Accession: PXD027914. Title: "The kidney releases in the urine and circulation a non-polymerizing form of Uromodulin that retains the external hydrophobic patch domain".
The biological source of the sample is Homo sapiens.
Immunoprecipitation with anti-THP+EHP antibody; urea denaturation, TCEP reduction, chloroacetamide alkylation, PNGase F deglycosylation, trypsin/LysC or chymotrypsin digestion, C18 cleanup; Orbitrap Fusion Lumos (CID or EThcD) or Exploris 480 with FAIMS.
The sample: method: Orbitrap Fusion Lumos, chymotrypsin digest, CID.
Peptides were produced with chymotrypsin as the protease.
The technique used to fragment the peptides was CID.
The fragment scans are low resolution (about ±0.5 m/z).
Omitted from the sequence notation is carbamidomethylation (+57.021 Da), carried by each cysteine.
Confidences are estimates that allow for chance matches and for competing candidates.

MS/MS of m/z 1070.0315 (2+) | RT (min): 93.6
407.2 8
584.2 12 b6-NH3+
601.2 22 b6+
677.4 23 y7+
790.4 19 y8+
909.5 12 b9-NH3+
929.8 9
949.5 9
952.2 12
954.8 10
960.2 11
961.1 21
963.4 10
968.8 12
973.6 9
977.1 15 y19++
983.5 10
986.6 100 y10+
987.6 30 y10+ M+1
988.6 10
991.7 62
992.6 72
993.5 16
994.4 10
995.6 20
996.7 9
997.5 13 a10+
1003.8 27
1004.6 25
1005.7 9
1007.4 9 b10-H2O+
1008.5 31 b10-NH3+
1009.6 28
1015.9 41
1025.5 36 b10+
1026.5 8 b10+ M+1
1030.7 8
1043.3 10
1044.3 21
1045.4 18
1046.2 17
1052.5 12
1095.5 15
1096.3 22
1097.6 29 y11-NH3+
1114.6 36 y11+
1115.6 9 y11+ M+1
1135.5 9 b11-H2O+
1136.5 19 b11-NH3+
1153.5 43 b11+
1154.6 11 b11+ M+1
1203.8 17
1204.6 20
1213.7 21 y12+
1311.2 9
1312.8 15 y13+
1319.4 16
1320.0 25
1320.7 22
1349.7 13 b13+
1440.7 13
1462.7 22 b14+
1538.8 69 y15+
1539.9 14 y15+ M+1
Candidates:
1) DANDNAPEVVQPVLSDGKASL: 0.99
Mods: none; Calculated mass: 2138.0491 Da; Share of listed intensity explained: 48%; Backbone bonds with an ion: 8 of 20; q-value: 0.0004; Organism: Homo sapiens; Observed mass: 2138.048 Da